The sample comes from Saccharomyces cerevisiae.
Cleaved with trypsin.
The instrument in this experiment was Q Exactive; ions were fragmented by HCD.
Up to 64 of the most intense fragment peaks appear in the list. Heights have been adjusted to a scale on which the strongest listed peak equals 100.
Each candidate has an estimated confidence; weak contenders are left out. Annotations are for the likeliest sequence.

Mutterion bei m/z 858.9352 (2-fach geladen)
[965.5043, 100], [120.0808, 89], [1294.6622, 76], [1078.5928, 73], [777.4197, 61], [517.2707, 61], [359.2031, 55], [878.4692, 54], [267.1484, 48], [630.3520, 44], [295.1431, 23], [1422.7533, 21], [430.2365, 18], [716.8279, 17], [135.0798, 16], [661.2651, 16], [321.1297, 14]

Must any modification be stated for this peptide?
No modification to report.

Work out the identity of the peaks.
359.2031 y3+, 430.2365 y4+, 517.2707 y5+, 630.3520 y6+, 777.4197 y7+, 878.4692 y8+, 965.5043 y9+, 1078.5928 y10+, 1294.6622 y12+, 295.1431 b2+, 267.1484 a2+, 120.0808 imm. F

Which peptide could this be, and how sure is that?
FFQSELSTFISAPSR (confidence 0.99)